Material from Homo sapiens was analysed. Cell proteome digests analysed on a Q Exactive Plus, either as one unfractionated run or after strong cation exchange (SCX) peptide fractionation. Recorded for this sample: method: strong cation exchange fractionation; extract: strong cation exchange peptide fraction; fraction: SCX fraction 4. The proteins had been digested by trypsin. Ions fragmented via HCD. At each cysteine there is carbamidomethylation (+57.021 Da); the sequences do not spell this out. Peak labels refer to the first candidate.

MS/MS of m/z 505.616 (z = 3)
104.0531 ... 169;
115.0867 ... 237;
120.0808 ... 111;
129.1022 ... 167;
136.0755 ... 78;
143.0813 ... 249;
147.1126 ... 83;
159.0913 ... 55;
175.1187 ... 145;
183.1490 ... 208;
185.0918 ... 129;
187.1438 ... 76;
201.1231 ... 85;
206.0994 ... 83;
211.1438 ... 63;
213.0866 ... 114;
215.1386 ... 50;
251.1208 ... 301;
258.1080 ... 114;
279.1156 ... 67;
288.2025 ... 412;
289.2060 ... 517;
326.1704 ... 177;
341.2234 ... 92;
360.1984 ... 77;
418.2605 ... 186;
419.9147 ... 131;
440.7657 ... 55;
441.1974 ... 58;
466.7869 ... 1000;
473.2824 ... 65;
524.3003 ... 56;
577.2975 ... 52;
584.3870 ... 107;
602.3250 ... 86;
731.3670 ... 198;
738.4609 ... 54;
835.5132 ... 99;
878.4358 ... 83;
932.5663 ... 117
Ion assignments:
ion	m/z
y1	175.1187
y2	288.2025
y5	584.3870
y6++	341.2234
y7	738.4609
y8	835.5132
y8++	418.2605
y9	932.5663
y9++	466.7869
y10++	524.3003
y12+++	419.9147
b2	143.0813
b3	258.1080
a2	115.0867
int(PI-CO)	183.1490
int(DP-CO)	185.0918
int(PI)	211.1438
int(DP)	213.0866
int(DPI)	326.1704
int(DPID)	441.1974
int(PIDPPG)	577.2975
Best hit: AADPIDPPGPPAKIR (confidence 0.99)
Mods: none
Intensity explained: 61%